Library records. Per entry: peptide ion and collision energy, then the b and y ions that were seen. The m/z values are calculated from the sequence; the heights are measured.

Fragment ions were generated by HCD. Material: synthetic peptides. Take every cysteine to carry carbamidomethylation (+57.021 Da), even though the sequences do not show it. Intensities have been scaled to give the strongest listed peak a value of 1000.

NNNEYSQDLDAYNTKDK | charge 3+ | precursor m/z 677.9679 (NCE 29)
147.113/160 = y1
229.093/640 = b2
262.140/230 = y2
303.166/30 = y5++
343.136/170 = b3
384.698/90 = y6++
390.235/130 = y3
420.217/200 = y7++
472.179/260 = b4
477.730/190 = y8++
491.282/190 = y4
534.272/180 = y9++
591.786/240 = y10++
605.325/410 = y5
635.242/110 = b5
655.815/250 = y11++
699.331/1000 = y12++
722.274/80 = b6
768.389/470 = y6
780.862/960 = y13++
839.426/530 = y7
845.384/420 = y14++
885.882/40 = b15++
902.405/450 = y15++
954.453/820 = y8
959.427/50 = y16++
1067.537/260 = y9
1182.564/330 = y10
1310.622/80 = y11
1397.654/130 = y12
1560.718/30 = y13

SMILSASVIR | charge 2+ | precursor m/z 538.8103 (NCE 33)
175.119/100 = y1
219.080/690 = b2
288.203/30 = y2
332.164/270 = b3
387.271/30 = y3
445.248/20 = b4
474.303/130 = y4
545.341/200 = y5
632.373/990 = y6
745.457/1000 = y7
858.541/460 = y8

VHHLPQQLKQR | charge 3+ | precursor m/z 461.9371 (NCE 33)
175.119/180 = y1
216.140/10 = y3++
237.135/690 = b2
272.682/20 = y4++
292.669/20 = b5++
303.178/90 = y2
356.698/50 = b6++
374.194/180 = b3
400.741/30 = y6++
420.727/30 = b7++
431.272/220 = y3
449.267/500 = y7++
477.269/10 = b8++
487.278/110 = b4
505.809/260 = y8++
544.357/210 = y4
574.338/380 = y9++
642.868/30 = y10++
672.415/190 = y5
712.389/30 = b6
800.474/80 = y6
897.526/1000 = y7
1010.611/60 = y8

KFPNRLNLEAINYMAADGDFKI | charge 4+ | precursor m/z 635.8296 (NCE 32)
132.102/200 = y1
260.197/150 = y2
276.171/200 = b2
407.265/140 = y3
484.231/10 = y9++
492.293/20 = b8++
522.292/10 = y4
525.288/30 = b13+++
556.814/110 = b9++
579.314/170 = y5
592.333/490 = b10++
648.875/330 = b11++
694.341/210 = y6
705.896/1000 = b12++
723.365/20 = y19+++
765.378/260 = y7
787.428/390 = b13++
836.415/400 = y8
852.948/40 = b14++
870.494/20 = b7
888.467/20 = b15++
967.455/70 = y9
1112.621/10 = b9
1183.658/20 = b10

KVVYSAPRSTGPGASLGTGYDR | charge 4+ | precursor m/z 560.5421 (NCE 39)
175.119/811 = y1
228.171/135 = b2
290.146/81 = y2
327.239/108 = b3
453.209/135 = y3
490.302/68 = b4
510.231/432 = y4
573.817/324 = b11++
577.334/27 = b5
611.278/257 = y5
648.372/68 = b6
650.854/297 = b13++
668.300/1000 = y6
686.373/162 = b14++
704.355/41 = y21+++
729.889/122 = b15++
781.384/108 = y7
868.416/54 = y8
1146.627/41 = b11

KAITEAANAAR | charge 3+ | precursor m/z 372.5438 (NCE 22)
159.100/10 = y3++
175.119/80 = y1
200.139/10 = b2
216.122/70 = y4++
246.156/210 = y2
251.640/60 = y5++
272.160/30 = b5++
287.159/30 = y6++
307.679/80 = b6++
313.223/70 = b3
317.193/390 = y3
343.198/20 = b7++
400.219/10 = b8++
414.271/90 = b4
431.236/1000 = y4
435.738/20 = b9++
502.273/380 = y5
543.314/540 = b5
573.310/140 = y6
614.351/640 = b6
685.388/150 = b7
799.431/40 = b8

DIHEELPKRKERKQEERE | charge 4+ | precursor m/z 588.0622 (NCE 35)
148.060/98 = y1
229.118/24 = b2
304.162/24 = y2
366.177/171 = b3
433.204/49 = y3
487.754/24 = y7++
495.220/24 = b4
538.301/73 = y12+++
559.801/195 = b9++
575.995/268 = y13+++
616.323/24 = y9++
619.010/390 = y14+++
662.024/1000 = y15+++
707.710/683 = y16+++

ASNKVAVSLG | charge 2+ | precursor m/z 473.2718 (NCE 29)
159.076/150 = b2
189.123/640 = y2
273.119/30 = b3
276.155/210 = y3
286.164/20 = b6++
335.698/40 = b7++
375.224/50 = y4
379.214/130 = b8++
401.214/100 = b4
500.283/230 = b5
571.320/360 = b6
670.388/470 = b7
673.424/40 = y7
757.420/1000 = b8
787.467/90 = y8
874.499/20 = y9

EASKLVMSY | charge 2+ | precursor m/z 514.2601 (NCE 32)
182.081/1000 = y1
201.087/40 = b2
269.113/790 = y2
400.154/60 = y3
416.214/30 = b4
628.366/110 = b6
740.401/10 = y6
759.407/40 = b7
827.433/50 = y7
846.439/20 = b8
898.470/10 = y8

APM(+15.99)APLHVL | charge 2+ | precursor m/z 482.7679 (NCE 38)
132.102/120 = y1
169.097/400 = b2
231.170/450 = y2
289.687/70 = y5++
316.133/1000 = b3
367.686/230 = b7++
368.229/850 = y3
387.170/410 = b4
481.313/100 = y4
484.222/180 = b5
578.366/790 = y5
597.307/900 = b6
649.403/480 = y6
734.365/130 = b7
796.439/340 = y7
893.491/30 = y8